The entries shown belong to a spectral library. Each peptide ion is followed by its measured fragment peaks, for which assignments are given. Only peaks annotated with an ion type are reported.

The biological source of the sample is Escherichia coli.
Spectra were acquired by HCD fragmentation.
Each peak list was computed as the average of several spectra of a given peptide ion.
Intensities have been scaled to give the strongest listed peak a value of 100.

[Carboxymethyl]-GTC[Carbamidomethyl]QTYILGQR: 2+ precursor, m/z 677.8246
BEGIN PEAKS
101.071=18% "imm(Q)"
133.044=51% "imm(C(cam))"
136.076=50% "imm(Y)"
171.114=10% "int. LG"
175.120=42% "y1"
189.087=32% "a2"
199.071=12% "b2-H2O"
217.083=22% "b2"
289.096=38% "int. C[Carbamidomethyl]Q"
303.177=8% "y2"
359.102=36% "b3-H2O"
360.199=80% "y3"
377.112=10% "b3"
390.146=15% "int. TC[Carbamidomethyl]Q"
473.284=74% "y4"
505.171=13% "b4"
560.782=11% "y9-H2O++"
561.279=17% "y9-NH3++"
586.369=58% "y5"
588.209=26% "b5-H2O"
606.220=17% "b5"
749.431=79% "y6"
751.274=18% "b6-H2O"
850.479=100% "y7"
961.504=18% "y8-NH3"
978.539=57% "y8"
1138.569=31% "y9"
END PEAKS
How sure: 0.99

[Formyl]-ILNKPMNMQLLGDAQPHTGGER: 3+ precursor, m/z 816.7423
BEGIN PEAKS
175.119=27% "y1"
181.097=5% "y3++"
200.104=5% "int. AQ"
201.106=5% "int. PM-CO"
207.125=5% "int. PH-CO"
226.119=36% "int. QP"
227.175=8% "a2"
228.135=8% "int. LN"
229.100=4% "int. PM"
235.122=14% "int. PH"
242.151=5% "int. QL"
243.147=16% "int. NK"
246.090=7% "int. MN"
249.161=5% "b4++"
255.171=25% "b2"
260.108=6% "int. MQ"
286.140=7% "int. LGD"
319.654=5% "y6-H2O++"
328.660=7% "y6++"
343.145=16% "int. PMN"
351.205=5% "b3-H2O"
361.185=6% "y3"
369.213=5% "b3"
374.151=7% "int. NMQ"
377.186=20% "y7++"
418.206=15% "y4"
474.185=7% "int. PMNM"
480.289=4% "b4-NH3"
519.253=24% "y5"
602.242=14% "int. PMNMQ"
606.323=5% "b10++"
619.303=4% "y12++"
656.315=11% "y6"
715.328=12% "int. PMNMQL"
735.352=6% "y7-H2O"
736.343=4% "y7-NH3"
753.365=100% "y7"
822.424=7% "b7-NH3"
839.442=9% "b7"
864.390=4% "y8-NH3"
881.417=15% "y8"
882.434=5% "y8 13C"
952.458=30% "y9"
970.490=7% "b8"
976.461=7% "y18++"
1067.487=12% "y10"
1068.508=7% "y10 13C"
1081.521=5% "b9-NH3"
1082.527=6% "b9-NH3 13C"
1107.487=7% "y11-NH3"
1124.507=58% "y11"
1194.597=6% "b10-NH3"
1211.629=9% "b10"
1237.595=30% "y12"
1350.679=9% "y13"
END PEAKS
How sure: 0.99

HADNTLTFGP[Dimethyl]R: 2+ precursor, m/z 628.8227
BEGIN PEAKS
87.056=3% "imm(N)"
110.072=100% "imm(H)"
112.087=3% "imm(R-NH3)"
120.081=14% "imm(F)"
158.092=2% "y1-NH3"
159.077=6% "int. AD-CO"
175.119=18% "y1"
181.109=27% "a2"
187.071=3% "int. AD"
209.103=55% "b2"
283.177=4% "y2-NH3"
306.120=8% "b3-H2O"
324.129=5% "b3"
340.198=4% "y3-NH3"
357.223=4% "y3"
438.173=2% "b4"
504.292=3% "y4"
605.339=8% "y5"
619.815=5% "precursor-H2O++"
620.316=6% "precursor-H2O++ 13C"
819.474=4% "y7"
933.515=10% "y8"
1048.541=31% "y9"
1119.578=25% "y10"
END PEAKS
How sure: 0.99

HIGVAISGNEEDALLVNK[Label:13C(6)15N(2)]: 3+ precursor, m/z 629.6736
BEGIN PEAKS
102.055=41% "imm(E)"
110.071=96% "imm(H)"
137.116=100% "y1-H2O"
155.127=21% "y1"
223.155=50% "a2"
228.134=30% "int. GVA"
251.149=43% "b2"
252.143=16% "y2-NH3"
254.149=8% "int. AIS-H2O"
259.104=8% "int. SGN"
269.169=55% "y2"
272.159=8% "int. AIS"
290.160=12% "b3-H2O"
298.211=11% "int. ALL"
300.155=29% "int. DAL"
308.172=13% "b3"
316.113=10% "int. EDA"
368.238=27% "y3"
379.244=13% "a4"
407.239=24% "b4"
413.238=8% "int. DALL"
450.281=14% "a5"
478.276=62% "b5"
481.321=17% "y4"
563.364=12% "a6"
591.360=21% "b6"
594.407=8% "y5"
665.444=9% "y6"
678.394=7% "b7"
717.409=8% "b8-H2O"
END PEAKS
How sure: 0.99